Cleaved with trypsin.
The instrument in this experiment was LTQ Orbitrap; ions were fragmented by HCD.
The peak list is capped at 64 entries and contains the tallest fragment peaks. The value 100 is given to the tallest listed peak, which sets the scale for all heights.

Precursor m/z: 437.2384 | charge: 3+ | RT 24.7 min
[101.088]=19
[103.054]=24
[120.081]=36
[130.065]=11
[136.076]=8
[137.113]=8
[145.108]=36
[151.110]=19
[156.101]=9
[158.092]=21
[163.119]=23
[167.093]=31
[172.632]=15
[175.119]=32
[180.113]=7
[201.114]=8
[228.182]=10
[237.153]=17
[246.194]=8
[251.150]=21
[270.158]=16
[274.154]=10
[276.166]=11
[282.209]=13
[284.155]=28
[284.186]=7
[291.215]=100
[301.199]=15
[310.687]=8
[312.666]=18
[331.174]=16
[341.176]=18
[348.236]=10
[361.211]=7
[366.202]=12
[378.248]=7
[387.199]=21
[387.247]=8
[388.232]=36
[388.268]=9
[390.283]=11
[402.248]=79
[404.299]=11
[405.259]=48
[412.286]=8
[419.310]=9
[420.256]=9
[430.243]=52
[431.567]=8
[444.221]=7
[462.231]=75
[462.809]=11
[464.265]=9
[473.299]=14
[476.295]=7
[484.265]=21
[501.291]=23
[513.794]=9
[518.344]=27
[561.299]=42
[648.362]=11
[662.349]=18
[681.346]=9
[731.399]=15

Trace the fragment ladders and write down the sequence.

Given a precursor m/z of 437.2384 and a charge of 3+, the neutral mass equals 1308.693 Da.

The y ions, taken from the C-terminus, build up from water plus a proton (19.018):
y1 175.119: +156.101 = R
y2 276.166: +101.047 = T
y3 462.231: +186.065 = E(+57.02)
y4 561.299: +99.068 = V
y5 662.349: +101.050 = T
Interval from the last y ion to the full peptide (MH+): 647.35 = an unread stretch

b ladder, starting at 1.007 for a proton, read from the N-terminus:
b? 501.291: +500.284 = an unread stretch
b? 648.362: +147.071 = F

Putting the steps together: {500.284}FTVE[+57.0215]TR. This is not a full sequence.

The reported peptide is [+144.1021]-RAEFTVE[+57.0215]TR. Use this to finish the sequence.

The gap of 500.284 is [+144.1021]-RAE, calculated 500.283.
Total: 1308.691 Da calculated, 1308.693 Da from the precursor.

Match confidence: highly likely, 90%
Ions assigned: 175.119 [y1], 276.166 [y2], 462.231 [y3], 561.299 [y4], 662.349 [y5], 151.110 [b1++], 501.291 [b3], 251.150 [b3++], 648.362 [b4], 158.092 [y1-NH3], 444.221 [y3-H2O], 484.265 [b3-NH3], 731.399 [b5-H2O], 366.202 [b5-H2O++], 473.299 [a3], 431.567 [precursor-NH3+++], 120.081 [immonium F], 145.108 [intact tag]